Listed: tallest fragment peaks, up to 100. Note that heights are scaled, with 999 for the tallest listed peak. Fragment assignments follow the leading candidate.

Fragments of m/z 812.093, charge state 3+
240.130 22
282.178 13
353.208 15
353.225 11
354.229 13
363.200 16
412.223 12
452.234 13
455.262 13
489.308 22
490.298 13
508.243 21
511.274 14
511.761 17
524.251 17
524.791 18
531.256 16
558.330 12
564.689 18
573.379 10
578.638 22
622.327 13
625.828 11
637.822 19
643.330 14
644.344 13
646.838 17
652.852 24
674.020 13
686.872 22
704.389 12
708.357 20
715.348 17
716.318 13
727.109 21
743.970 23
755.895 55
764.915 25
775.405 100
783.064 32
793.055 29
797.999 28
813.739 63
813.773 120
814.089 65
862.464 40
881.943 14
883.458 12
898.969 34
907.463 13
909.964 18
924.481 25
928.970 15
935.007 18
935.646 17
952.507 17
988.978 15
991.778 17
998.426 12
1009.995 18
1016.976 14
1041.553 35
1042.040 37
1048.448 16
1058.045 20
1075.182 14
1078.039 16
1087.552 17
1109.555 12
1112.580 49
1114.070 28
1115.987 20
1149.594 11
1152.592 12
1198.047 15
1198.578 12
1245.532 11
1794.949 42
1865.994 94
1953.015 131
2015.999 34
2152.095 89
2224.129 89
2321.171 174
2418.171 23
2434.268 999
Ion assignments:
- y(5), 489.308
- y(7) +SQ, 704.389
- y(15)^2, 755.895
- y(17)^2 +GR, 862.464
- y(18) +A, 1794.949
- y(19) +A, 1865.994
- y(20) +S, 1953.015
- y(21)^2 +E, 1041.553
- y(23) +AA, 2224.129
- y(23)^2, 1112.580
- y(24) +P, 2321.171
- b(3) +LPA, 282.178
- b(4) +A, 353.225
- b(10), 924.481
- b(11)^2 +P, 511.274
- b(15)^2, 708.357
- b(16)^2 +L, 764.915
- y(24)-NH3^2, 1152.592
- b(7)-H2O, 622.327
- b(10)-NH3, 907.463
- b(21)-NH3, 2015.999
- b(22)-NH3^2, 1058.045
- prec, 2434.268
- int PPPA, 363.200
Rank 1: LPAAESAAGRPPPAELMASQSVVGK
Chance of being right: 99%
Next best: nothing close
Theoretical neutral mass: 2433.2686 Da | Bonds covered: 14 of 24 | Protein match: 4930432K09Rik protein (Prr27, Q3SYJ2) | Location: 287-311 | Taxon: Mus musculus | Observed mass: 2433.257 Da

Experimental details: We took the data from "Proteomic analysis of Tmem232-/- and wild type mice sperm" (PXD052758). Species of origin: Mus musculus. The sample: material: sperm from caudal epididymis; time: 8 weeks old; multiplexed genotypes: Tmem232 knockout and wild type. The proteins underwent trypsin digestion. The measurements were made on timsTOF Pro. Fragment m/z values are singly charged equivalents where a charge could be assigned, and as recorded otherwise.